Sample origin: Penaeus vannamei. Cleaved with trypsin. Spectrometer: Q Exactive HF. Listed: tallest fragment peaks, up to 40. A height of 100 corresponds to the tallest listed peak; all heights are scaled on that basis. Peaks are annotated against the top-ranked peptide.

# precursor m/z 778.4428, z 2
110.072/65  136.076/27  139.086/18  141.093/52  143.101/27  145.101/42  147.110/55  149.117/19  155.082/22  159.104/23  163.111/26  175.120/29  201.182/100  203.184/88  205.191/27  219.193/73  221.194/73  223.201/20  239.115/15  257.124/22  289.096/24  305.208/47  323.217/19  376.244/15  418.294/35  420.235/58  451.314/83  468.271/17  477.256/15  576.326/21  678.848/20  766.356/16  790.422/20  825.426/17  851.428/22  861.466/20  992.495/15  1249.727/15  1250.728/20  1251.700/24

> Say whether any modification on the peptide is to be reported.
Yes. To be listed: an iTRAQ 8-plex tag on the N-terminus and an iTRAQ 8-plex tag on K9.

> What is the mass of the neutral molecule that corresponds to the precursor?
1554.871 Da, obtained as 2 × (m/z − 1.00728).

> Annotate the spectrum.
451.314 y1 +K(itraq8) | 420.235 b1 +(itraq8)-D | 477.256 b2 +G | 576.326 b3 +V | 790.422 b5 +VD | 861.466 b6 +A | 992.495 b7 +M | 305.208 tag ion

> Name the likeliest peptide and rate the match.
(itraq8)-DGVVDAMIK(itraq8) (0.90)

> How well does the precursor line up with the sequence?
Calculated m/z: 778.4523; error: -12.2 ppm.